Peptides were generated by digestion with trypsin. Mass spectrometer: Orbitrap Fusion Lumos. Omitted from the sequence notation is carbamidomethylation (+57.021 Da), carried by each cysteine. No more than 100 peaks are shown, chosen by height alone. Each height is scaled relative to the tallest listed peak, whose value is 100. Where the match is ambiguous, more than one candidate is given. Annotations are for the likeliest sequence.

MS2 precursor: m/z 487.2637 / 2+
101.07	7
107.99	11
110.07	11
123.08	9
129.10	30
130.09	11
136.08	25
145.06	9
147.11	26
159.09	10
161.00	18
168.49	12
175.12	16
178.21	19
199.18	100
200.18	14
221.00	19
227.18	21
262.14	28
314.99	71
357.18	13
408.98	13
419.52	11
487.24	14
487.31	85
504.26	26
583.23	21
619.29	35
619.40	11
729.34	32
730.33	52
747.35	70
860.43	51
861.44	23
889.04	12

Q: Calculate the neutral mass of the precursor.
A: Computed: 972.513 Da. Method: (m/z − 1.00728) × 2.

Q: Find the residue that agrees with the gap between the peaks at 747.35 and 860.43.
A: Gap of 113.08 observed, consistent with residue mass 113.08 for leucine or isoleucine (L/I).

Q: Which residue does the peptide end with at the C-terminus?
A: Lysine, written K.

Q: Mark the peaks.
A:
m/z 147.11: y1 +K
m/z 262.14: y2 +D
m/z 504.26: y4 +LE
m/z 619.29: y5 +D
m/z 747.35: y6 +Q
m/z 860.43: y7 +L
m/z 227.18: b2 +IL
m/z 129.10: y1-H2O
m/z 130.09: y1-NH3
m/z 729.34: y6-H2O
m/z 730.33: y6-NH3
m/z 199.18: a2
m/z 101.07: Q immonium
m/z 200.18: a2 M+1

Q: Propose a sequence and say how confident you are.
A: ILQDLEDK
Match probability: 0.99

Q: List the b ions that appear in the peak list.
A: b2.

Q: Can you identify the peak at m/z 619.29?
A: The ion observed at m/z 619.29 is y5. It represents the last 5 residues (DLEDK), charge 1+.